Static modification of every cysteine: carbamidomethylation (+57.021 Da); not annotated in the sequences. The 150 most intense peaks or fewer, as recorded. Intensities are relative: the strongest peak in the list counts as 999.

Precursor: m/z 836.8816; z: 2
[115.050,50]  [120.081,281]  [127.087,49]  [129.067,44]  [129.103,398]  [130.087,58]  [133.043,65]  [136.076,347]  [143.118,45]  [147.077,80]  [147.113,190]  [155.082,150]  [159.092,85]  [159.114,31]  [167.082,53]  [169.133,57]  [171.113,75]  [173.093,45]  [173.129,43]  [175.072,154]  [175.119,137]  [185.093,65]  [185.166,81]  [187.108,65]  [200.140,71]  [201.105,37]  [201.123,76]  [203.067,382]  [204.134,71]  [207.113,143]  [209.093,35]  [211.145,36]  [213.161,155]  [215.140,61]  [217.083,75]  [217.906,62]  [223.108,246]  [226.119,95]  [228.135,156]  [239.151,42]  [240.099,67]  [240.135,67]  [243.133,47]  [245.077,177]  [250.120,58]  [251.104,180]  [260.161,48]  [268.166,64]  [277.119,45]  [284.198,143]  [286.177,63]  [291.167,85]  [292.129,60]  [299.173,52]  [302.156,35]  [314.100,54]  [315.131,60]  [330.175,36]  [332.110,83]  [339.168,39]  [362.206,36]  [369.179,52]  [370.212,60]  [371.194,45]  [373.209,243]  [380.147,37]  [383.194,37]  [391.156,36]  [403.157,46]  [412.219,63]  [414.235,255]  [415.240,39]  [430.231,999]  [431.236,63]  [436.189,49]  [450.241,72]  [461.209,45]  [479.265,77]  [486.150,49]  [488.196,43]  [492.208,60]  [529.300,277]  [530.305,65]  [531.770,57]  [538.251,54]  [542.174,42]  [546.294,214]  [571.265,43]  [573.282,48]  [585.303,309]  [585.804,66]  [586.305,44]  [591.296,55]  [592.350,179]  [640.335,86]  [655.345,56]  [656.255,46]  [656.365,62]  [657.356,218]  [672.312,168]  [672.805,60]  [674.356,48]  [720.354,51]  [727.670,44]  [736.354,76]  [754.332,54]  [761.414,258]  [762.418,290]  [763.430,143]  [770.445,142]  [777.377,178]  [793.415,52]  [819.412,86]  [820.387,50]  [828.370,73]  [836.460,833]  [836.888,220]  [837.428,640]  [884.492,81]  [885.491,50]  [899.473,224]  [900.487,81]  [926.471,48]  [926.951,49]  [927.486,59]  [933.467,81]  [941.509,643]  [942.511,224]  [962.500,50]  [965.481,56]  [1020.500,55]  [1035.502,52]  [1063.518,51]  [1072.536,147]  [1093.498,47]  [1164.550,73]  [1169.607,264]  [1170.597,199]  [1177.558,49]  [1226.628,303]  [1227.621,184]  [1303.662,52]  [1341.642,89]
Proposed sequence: SDEDGPMGNIQVGPEK
Confidence: 99%
Mods: none
Chemical formula: C68H109N19O28S
Error: +4.6 ppm
Precursor neutral mass: 1671.749 Da
Termini: one end was not made by the enzyme
Order taken from the database: S1-D2, P14-E15
Ions assigned:
y1-H2O 129.103
y1-NH3 130.087
y1 147.113
a2 175.072
b2 203.067
b3-H2O 314.100
b3 332.110
y3 373.209
int(VGPE) 383.194
y4-H2O 412.219
y4 430.231
y4 isotope 431.236
b5-H2O 486.150
y5 529.300
y5 isotope 530.305
y11++ 585.303
y11++ isotope 585.804
y11++ 2nd isotope 586.305
y6-NH3 640.335
y6 657.356
y7 770.445
precursor-NH3++ 828.370
y8 884.492
y8 isotope 885.491
y9 941.509
y9 isotope 942.511
y10 1072.536
y11 1169.607
y12 1226.628
y12 isotope 1227.621
y13 1341.642

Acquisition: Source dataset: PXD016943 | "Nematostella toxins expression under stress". Taxonomy: Nematostella vectensis. Experimental condition: material: whole polyps (3 females pooled); strain: North Carolina population; treatment: control (20 °C, normal conditions). Proteolysis: trypsin. Instrument: Q Exactive, HCD.